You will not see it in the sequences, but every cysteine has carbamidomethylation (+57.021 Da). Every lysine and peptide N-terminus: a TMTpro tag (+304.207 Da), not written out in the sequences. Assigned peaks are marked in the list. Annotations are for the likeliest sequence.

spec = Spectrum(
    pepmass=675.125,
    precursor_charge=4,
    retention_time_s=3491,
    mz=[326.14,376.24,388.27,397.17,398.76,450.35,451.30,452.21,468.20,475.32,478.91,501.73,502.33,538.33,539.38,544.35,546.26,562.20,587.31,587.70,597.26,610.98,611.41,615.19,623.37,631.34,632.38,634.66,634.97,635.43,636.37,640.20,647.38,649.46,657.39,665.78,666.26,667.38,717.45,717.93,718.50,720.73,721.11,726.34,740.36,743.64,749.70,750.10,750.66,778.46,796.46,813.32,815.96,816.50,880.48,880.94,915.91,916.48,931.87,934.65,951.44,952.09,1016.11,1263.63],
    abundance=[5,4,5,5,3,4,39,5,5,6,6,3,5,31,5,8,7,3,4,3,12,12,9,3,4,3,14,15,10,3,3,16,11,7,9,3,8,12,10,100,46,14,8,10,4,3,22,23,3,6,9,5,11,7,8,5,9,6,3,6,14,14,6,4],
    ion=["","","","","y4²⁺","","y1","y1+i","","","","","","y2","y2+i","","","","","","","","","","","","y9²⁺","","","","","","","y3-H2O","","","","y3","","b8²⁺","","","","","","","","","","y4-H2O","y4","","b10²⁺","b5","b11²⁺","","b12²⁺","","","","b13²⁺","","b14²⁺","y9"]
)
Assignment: DAPVEDAKPVEAAEESK
Assignment confidence: 0.99
Calculated monoisotopic mass: 2696.4690 Da
Bonds covered: 9 of 16
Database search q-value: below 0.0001
From protein: Large ribosomal subunit protein bL17 (rplQ, A0A291QDQ5)
Protein positions: 145-161
Protein's organism: Streptomyces formicae
Observed mass: 2696.471 Da
Order not fixed by the main ion series: D1-E5, D6-K8, P9-V10

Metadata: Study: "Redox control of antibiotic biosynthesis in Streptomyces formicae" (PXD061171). The sample derives from Streptomyces formicae. The sample: material: whole-cell biomass; medium: SFM agar; time: 5 days growth. enzyme=trypsin. Acquired on Orbitrap Eclipse with CID. MS2 resolution: low (0.5 m/z tolerance).